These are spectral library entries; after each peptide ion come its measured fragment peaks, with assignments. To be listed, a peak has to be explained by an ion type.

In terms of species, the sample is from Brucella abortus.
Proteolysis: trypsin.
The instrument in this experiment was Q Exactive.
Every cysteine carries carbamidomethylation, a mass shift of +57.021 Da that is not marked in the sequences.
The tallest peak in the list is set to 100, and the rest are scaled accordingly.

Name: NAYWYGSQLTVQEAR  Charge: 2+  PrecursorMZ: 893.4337
mz:136.08 int:62.8 <imm(Y)>
mz:158.09 int:16.6 <a2>
mz:175.12 int:7.3 <y1>
mz:186.09 int:22.6 <b2>
mz:246.16 int:14.6 <y2>
mz:258.11 int:2.9 <internal QE>
mz:331.14 int:6.7 <b3-H2O>
mz:332.13 int:6.9 <b3-NH3>
mz:349.15 int:77.1 <b3>
mz:375.20 int:6.8 <y3>
mz:503.26 int:17.7 <y4>
mz:518.21 int:2.6 <b4-NH3>
mz:535.23 int:13.2 <b4>
mz:602.33 int:12.3 <y5>
mz:698.29 int:2.7 <b5>
mz:703.38 int:24.8 <y6>
mz:816.46 int:19.6 <y7>
mz:944.52 int:11.6 <y8>
mz:1031.55 int:22.1 <y9>
mz:1070.56 int:5.9 <y10-H2O>
mz:1088.57 int:100.0 <y10>
mz:1251.64 int:93.1 <y11>
mz:1437.71 int:42.6 <y12>
mz:1600.77 int:5.4 <y13>
Estimated confidence: almost certain